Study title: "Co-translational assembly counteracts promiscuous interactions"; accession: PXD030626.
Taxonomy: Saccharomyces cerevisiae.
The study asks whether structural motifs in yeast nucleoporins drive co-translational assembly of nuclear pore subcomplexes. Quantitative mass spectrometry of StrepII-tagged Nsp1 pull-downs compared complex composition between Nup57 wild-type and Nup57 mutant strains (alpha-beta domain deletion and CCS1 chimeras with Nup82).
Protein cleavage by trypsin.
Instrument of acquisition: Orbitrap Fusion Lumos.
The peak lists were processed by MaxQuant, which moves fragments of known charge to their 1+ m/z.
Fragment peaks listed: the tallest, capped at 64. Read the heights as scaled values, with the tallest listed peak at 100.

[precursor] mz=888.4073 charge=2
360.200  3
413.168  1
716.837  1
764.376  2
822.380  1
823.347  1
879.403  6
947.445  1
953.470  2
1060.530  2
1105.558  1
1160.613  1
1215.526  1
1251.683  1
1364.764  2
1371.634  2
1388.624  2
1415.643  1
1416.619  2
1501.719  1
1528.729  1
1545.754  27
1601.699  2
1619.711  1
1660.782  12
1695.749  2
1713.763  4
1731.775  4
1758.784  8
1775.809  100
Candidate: DDISIQEYLTSEANR with a sodium ion in place of a proton (+21.982 Da) (unlocalised)
P(correct): 40%
Not ruled out: -
Observed mass: 1774.800 Da
Labelled peaks: prec (1775.809), y_13 (1545.754), y_14 (1660.782), prec-H2O^2 (879.403), y_3 (360.200), b_12 (1416.619), y_8 (953.470), b_14 (1601.699), y_13-H2O^2 (764.376), a_12 (1388.624), y_13-NH3 (1528.729), y_10-NH3 (1215.526), y_12-NH3 (1415.643), b_4-H2O (413.168), y_14-NH3^2 (822.380), b_7 (823.347), y_12^2 (716.837)